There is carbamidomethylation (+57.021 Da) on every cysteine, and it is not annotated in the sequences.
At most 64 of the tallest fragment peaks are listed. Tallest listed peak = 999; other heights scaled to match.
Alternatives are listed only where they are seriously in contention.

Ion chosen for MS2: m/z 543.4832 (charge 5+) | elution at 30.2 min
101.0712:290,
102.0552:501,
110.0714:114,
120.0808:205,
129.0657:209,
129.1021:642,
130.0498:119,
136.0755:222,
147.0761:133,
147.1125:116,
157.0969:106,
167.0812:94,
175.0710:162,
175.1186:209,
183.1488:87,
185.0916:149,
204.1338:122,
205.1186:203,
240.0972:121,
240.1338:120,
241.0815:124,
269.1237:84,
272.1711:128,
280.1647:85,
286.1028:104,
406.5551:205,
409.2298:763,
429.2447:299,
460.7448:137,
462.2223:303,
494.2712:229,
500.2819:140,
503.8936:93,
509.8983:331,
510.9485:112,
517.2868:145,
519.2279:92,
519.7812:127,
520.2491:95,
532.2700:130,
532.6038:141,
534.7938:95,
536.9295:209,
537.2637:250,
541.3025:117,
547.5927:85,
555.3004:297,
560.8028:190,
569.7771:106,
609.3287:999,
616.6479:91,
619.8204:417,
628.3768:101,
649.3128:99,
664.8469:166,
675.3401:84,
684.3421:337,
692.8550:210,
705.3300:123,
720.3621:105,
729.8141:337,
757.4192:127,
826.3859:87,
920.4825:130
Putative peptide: SSEKKPLPGNAEEQPSLYEKAPQGK with an M+1 precursor (90%)
Modifications: none; Monoisotopic mass: 2711.3766 Da; Bond coverage: 15 of 24; From protein: Novel acetylcholine receptor chaperone (TMEM35A, Q53FP2); Organism: Homo sapiens; Residues whose order the peaks leave open: E3-N10, P22-Q23
Fragment ions: 101.0712 is imm Q, 102.0552 is imm E, 129.1021 is y1-H2O, 136.0755 is imm Y, 147.0761 is a2, 147.1125 is y1, 175.0710 is b2, 204.1338 is y2, 269.1237 is int. PGN, 286.1028 is b3-H2O, 406.5551 is y11³⁺, 429.2447 is y4, 460.7448 is y8²⁺, 500.2819 is y5, 517.2868 is y9²⁺, 519.7812 is b10²⁺, 555.3004 is b11²⁺, 560.8028 is y10²⁺, 609.3287 is y11²⁺, 619.8204 is b12²⁺, 628.3768 is y6, 664.8469 is y12-NH3²⁺, 675.3401 is b13-H2O²⁺, 684.3421 is b13²⁺, 757.4192 is y7, 920.4825 is y8

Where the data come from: Species sampled: Homo sapiens. Sample conditions: method: strong cation exchange fractionation; extract: strong cation exchange peptide fraction; fraction: SCX fraction 5. The proteins were cleaved with trypsin. Fragmentation mode: HCD.